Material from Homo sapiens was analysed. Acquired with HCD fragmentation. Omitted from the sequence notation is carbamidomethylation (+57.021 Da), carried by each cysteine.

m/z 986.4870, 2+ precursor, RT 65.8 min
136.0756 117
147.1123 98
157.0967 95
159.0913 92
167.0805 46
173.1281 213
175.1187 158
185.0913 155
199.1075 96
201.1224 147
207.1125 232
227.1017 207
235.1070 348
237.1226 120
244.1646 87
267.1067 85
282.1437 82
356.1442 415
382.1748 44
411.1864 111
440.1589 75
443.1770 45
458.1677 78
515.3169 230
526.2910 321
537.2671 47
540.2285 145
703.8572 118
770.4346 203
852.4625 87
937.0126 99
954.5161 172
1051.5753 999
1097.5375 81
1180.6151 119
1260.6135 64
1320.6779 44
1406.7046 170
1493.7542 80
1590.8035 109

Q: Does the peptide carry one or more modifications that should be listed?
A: The answer is no.

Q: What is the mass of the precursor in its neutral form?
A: That works out to 1970.959 Da: (m/z − 1.00728) × 2.

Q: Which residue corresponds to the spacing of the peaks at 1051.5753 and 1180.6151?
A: Difference 129.0398, in line with glutamate (E) (residue mass 129.0426).

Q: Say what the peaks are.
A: 147.1123 is y1, 515.3169 is y5, 770.4346 is y8, 954.5161 is y10, 1051.5753 is y11, 526.2910 is y11++, 1180.6151 is y12, 1406.7046 is y14, 703.8572 is y14++, 1493.7542 is y15, 1590.8035 is y16, 235.1070 is b2, 382.1748 is b3, 201.1224 is y2-NH3, 207.1125 is a2, 157.0967 is internal PS-CO, 167.0805 is internal PS-H2O, 185.0913 is internal PS, 199.1075 is internal PE-CO, 227.1017 is internal PE, 282.1437 is internal PSP, 356.1442 is internal PEE, 411.1864 is internal PSPE, 443.1770 is internal SPEE, 537.2671 is internal PPSPSA, 540.2285 is internal PSPEE

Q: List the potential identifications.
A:
#1 SFFPSPEEPPSPSAPSIAK 99%

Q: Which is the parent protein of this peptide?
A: A-kinase anchor protein 13 (AKAP13, Q12802), residues 2699 to 2717.

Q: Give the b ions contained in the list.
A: b2 and b3.

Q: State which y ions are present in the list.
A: y1, y5, y8, y10, y11, y12, y14, y15 and y16.